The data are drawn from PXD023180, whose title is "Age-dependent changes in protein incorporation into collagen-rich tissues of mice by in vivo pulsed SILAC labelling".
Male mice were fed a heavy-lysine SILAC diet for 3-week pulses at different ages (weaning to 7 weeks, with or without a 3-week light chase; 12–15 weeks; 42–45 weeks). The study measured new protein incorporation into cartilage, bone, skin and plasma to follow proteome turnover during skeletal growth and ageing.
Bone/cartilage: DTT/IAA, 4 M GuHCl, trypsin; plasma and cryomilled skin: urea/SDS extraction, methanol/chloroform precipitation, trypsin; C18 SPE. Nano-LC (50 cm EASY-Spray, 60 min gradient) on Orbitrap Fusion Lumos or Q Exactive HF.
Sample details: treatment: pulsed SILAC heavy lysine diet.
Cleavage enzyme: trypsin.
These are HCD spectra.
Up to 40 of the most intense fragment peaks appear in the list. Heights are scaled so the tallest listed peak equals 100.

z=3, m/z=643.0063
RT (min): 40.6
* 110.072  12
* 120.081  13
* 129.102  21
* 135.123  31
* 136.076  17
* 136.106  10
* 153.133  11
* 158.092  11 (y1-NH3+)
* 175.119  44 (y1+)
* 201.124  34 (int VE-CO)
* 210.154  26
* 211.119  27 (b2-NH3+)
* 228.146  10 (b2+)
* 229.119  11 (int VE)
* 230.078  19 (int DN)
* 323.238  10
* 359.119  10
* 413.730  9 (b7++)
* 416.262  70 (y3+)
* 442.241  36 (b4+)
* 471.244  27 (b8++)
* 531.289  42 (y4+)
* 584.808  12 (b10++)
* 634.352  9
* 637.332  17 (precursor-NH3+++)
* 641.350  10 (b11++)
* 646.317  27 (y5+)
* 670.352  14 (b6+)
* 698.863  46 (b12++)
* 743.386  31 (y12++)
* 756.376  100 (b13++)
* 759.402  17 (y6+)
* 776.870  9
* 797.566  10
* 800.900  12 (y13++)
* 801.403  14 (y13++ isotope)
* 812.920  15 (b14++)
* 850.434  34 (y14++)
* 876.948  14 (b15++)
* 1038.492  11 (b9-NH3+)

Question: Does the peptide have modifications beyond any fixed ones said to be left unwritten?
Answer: The answer is no.

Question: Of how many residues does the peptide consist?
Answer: It has 16 residues.

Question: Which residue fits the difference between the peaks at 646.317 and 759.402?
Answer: Here the gap is 113.085, a match for leucine or isoleucine (L/I) with its residue mass of 113.084.

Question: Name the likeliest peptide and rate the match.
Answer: ARVDVERDNLIDDLQR
ID confidence: very high, 99%
Competing matches: nothing close